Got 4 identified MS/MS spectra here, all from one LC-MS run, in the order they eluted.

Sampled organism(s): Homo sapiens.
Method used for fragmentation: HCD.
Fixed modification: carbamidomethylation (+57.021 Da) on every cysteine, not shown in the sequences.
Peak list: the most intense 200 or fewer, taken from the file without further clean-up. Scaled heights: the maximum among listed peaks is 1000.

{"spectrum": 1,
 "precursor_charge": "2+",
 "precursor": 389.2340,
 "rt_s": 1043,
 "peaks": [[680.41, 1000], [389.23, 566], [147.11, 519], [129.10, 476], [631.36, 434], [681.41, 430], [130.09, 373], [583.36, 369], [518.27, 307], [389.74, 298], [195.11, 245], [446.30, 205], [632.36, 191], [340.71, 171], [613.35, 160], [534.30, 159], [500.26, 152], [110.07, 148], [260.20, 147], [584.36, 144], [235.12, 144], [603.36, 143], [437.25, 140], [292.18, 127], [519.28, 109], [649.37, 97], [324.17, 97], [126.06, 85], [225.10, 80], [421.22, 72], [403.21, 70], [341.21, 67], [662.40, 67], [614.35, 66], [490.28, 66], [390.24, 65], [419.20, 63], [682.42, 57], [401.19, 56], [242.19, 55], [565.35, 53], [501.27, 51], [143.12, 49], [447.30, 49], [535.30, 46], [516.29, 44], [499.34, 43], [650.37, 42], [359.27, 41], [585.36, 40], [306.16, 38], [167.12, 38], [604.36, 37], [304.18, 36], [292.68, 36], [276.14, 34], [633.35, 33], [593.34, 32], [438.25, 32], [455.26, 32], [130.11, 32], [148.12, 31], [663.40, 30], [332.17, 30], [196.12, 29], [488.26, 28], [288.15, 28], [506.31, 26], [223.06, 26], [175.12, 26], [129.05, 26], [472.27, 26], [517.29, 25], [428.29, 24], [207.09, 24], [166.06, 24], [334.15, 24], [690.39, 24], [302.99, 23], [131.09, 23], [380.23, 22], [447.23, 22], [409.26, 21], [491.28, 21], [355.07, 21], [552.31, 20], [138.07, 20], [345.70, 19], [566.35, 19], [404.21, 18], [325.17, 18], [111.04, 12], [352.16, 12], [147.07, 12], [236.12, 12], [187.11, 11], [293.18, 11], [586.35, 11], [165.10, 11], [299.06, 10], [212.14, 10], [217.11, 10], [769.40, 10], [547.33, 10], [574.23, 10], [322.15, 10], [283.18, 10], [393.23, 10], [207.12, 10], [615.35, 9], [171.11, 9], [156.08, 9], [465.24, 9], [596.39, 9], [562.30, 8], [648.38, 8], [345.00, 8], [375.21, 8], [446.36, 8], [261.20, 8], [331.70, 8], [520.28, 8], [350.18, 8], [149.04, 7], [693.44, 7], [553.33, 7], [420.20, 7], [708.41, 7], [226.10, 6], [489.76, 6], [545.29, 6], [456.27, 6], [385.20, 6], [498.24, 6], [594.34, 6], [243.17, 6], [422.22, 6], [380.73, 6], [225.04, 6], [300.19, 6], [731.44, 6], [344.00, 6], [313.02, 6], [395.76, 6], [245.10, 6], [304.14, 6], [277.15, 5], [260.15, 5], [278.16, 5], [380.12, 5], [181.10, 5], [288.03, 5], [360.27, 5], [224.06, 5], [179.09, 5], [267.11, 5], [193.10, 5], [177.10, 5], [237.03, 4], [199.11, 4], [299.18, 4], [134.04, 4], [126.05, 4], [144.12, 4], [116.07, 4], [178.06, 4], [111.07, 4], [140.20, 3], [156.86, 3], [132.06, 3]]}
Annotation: 147.11 y(1), 260.20 y(2), 359.27 y(3), 446.30 y(4), 583.36 y(5), 292.18 y(5)²⁺, 680.41 y(6), 340.71 y(6)²⁺, 195.11 b(2), 332.17 b(3), 518.27 b(5), 631.36 b(6), 129.10 y(1)-H2O, 130.09 y(1)-NH3, 242.19 y(2)-H2O, 243.17 y(2)-NH3, 428.29 y(4)-H2O, 565.35 y(5)-H2O, 283.18 y(5)-H2O²⁺, 662.40 y(6)-H2O, 331.70 y(6)-H2O²⁺, 177.10 b(2)-H2O, 401.19 b(4)-H2O, 500.26 b(5)-H2O, 613.35 b(6)-H2O, 167.12 a(2), 304.18 a(3), 490.28 a(5), 603.36 a(6), 380.23 precursor-H2O²⁺, 389.23 precursor²⁺, 187.11 internal-SV, 207.09 internal-HS-H2O, 207.12 internal-PH-CO, 225.10 internal-HS, 235.12 internal-PH, 300.19 internal-SVL, 306.16 internal-HSV-H2O, 322.15 internal-PHS, 324.17 internal-HSV, 421.22 internal-PHSV, 437.25 internal-HSVL, 534.30 internal-PHSVL, 110.07 imm. H, 111.07 imm. H iso1, 130.11 y(1)-H2O iso1, 131.09 y(1)-NH3 iso1, 148.12 y(1) iso1, 196.12 b(2) iso1, 226.10 internal-HS iso1, 236.12 internal-PH iso1, 261.20 y(2) iso1, 292.68 y(5)²⁺ iso1, 293.18 y(5)²⁺ iso2, 325.17 internal-HSV iso1, 341.21 y(6)²⁺ iso1, 360.27 y(3) iso1, 380.73 precursor-H2O²⁺ iso1, 389.74 precursor²⁺ iso1, 390.24 precursor²⁺ iso2, 422.22 internal-PHSV iso1, 438.25 internal-HSVL iso1, 447.30 y(4) iso1, 491.28 a(5) iso1, 501.27 b(5)-H2O iso1, 519.28 b(5) iso1, 520.28 b(5) iso2, 535.30 internal-PHSVL iso1, 566.35 y(5)-H2O iso1, 584.36 y(5) iso1, 604.36 a(6) iso1, 614.35 b(6)-H2O iso1, 632.36 b(6) iso1, 663.40 y(6)-H2O iso1, 681.41 y(6) iso1, 682.42 y(6) iso2
Ranked matches:
  PPHSVLK	almost certain, 99%
Modified residues: none
Elemental formula: C36H60N10O9
Order taken from the database: none

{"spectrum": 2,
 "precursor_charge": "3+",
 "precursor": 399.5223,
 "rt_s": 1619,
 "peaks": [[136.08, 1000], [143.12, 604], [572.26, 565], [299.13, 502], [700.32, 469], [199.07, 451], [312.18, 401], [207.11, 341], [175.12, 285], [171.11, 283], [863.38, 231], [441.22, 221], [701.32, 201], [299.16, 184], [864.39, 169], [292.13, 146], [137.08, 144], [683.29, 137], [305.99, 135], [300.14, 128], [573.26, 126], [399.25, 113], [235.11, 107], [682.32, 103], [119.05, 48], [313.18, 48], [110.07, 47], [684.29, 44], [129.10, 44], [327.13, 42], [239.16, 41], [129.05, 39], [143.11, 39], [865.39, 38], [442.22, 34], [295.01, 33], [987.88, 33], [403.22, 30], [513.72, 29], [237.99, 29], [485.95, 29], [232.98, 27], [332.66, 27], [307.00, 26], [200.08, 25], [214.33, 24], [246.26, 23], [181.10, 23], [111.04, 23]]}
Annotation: 175.12 y(1), 312.18 y(2), 441.22 y(3), 572.26 y(4), 700.32 y(5), 863.38 y(6), 513.72 y(7)²⁺, 171.11 b(2), 683.29 y(5)-NH3, 143.12 a(2), 207.11 internal-AY-CO, 235.11 internal-AY, 292.13 internal-YQ, 327.13 internal-YY, 110.07 imm. H, 136.08 imm. Y, 137.08 imm. Y iso1, 313.18 y(2) iso1, 573.26 y(4) iso1, 684.29 y(5)-NH3 iso1, 701.32 y(5) iso1, 864.39 y(6) iso1, 865.39 y(6) iso2
Ranked matches:
  VAYYQMEHR	almost certain, 99%
Modified residues: none
Elemental formula: C53H77N15O15S
Order taken from the database: V1-A2

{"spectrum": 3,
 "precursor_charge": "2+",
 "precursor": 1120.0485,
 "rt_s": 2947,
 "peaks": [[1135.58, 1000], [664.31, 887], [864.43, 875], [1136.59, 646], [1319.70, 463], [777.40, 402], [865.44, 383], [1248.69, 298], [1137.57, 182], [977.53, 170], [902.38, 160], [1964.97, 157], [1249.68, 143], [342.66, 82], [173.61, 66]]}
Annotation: 664.31 y(6), 777.40 y(7), 864.43 y(8), 977.53 y(9), 1135.58 y(11), 1319.70 y(13), 902.38 b(9)-H2O, 865.44 y(8) iso1, 1136.59 y(11) iso1
Ranked matches:
  TTSASDDLEALGTLSLGTTEEK	highly likely, 90%
Modified residues: none
Elemental formula: C92H155N23O41
Order taken from the database: T1-E9, A10-L11, G12-T13, G17-K22

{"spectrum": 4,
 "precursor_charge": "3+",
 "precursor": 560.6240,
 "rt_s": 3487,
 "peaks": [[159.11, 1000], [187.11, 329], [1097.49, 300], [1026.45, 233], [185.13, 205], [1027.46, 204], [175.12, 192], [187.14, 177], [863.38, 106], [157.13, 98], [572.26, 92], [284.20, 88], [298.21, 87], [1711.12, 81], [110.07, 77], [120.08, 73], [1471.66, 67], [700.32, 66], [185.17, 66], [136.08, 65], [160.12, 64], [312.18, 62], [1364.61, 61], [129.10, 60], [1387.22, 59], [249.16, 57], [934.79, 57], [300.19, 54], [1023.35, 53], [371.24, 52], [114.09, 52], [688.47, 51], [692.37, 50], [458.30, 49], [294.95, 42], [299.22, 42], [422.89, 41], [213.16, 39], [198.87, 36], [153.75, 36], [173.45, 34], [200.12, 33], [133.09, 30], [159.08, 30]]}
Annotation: 175.12 y(1), 312.18 y(2), 572.26 y(4), 700.32 y(5), 863.38 y(6), 1026.45 y(7), 1097.49 y(8), 187.11 b(2), 300.19 b(3), 159.11 a(2), 157.13 internal-LA-CO, 185.13 internal-LA, 185.17 internal-VL-CO, 213.16 internal-VL, 284.20 internal-VLA, 298.21 internal-LAL, 110.07 imm. H, 136.08 imm. Y, 160.12 a(2) iso1, 299.22 internal-LAL iso1, 1027.46 y(7) iso1
Ranked matches:
  SVLALVAYYQMEHR	almost certain, 99%
Modified residues: none
Elemental formula: C76H118N20O21S
Order taken from the database: S1-V2, A4-V6, M11-E12